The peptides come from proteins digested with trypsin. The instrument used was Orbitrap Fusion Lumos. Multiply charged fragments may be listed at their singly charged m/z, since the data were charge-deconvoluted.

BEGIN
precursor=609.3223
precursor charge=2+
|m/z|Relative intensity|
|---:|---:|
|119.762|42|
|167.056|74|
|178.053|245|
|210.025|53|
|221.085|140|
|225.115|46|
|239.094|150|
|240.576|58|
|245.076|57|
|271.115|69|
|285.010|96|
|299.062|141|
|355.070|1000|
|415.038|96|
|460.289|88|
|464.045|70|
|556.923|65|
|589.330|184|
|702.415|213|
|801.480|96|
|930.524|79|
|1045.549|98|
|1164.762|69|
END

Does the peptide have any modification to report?
Nope.

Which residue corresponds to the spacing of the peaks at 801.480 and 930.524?
Spacing 129.044 -> glutamate (E), residue mass 129.043.

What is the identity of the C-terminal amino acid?
R = arginine.

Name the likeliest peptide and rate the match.
1) ATDEVLEALTR | 0.99

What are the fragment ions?
460.289 → y4
589.330 → y5
702.415 → y6
801.480 → y7
930.524 → y8
1045.549 → y9